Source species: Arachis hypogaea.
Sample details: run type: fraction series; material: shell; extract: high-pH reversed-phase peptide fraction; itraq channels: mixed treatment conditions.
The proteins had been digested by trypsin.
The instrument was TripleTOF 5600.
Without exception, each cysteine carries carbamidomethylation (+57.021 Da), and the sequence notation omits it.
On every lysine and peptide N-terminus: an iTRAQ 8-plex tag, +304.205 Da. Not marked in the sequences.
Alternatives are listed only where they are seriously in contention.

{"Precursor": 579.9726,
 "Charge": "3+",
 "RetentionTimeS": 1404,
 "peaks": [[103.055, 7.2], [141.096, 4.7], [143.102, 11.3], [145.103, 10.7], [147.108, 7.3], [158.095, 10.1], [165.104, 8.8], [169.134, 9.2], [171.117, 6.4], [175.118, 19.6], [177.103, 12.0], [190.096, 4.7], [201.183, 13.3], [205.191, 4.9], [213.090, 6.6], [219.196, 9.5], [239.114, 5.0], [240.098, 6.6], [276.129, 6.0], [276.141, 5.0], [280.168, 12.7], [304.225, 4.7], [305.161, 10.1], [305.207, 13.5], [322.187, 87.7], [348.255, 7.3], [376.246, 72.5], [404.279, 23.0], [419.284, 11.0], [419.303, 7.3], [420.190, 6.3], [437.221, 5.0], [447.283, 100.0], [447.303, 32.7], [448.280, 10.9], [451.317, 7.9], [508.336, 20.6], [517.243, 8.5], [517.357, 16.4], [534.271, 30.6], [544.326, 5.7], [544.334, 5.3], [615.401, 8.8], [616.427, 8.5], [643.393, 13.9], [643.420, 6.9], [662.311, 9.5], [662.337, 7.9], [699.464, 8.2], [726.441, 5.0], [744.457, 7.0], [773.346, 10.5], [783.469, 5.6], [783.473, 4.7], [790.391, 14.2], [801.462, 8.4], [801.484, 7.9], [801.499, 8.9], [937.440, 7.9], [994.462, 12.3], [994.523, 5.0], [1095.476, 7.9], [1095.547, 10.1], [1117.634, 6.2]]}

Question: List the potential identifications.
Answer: AAPVTGFQQPDFR
Probability correct: 0.99

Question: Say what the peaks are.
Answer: 158.10 (y1-17) | 175.12 (y1) | 305.16 (y2-17) | 322.19 (y2) | 348.26 (a1) | 376.25 (b1) | 419.28 (a2) | 420.19 (y3-17) | 437.22 (y3) | 447.28 (b2) | 517.24 (y4-17) | 534.27 (y4) | 544.33 (b3) | 643.42 (b4) | 662.34 (y5) | 726.44 (b5-18) | 744.46 (b5) | 773.35 (y6-17) | 783.47 (b6-18) | 790.39 (y6) | 801.48 (b6) | 937.44 (y7) | 994.46 (y8)

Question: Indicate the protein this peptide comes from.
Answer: Protein SIEVE ELEMENT OCCLUSION B (Ahy_B09g097957, A0A444XQB3), residues 63 to 75; it is shared, with other genes numbering 1.

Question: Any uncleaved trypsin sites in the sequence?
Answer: Count: 0.

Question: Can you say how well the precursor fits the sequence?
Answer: Theoretical m/z 579.9790; mass error -11.1 ppm.

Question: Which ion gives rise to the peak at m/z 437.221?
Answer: The signal at m/z 437.221 is annotated y3: the last 3 residues (DFR), charge 1+.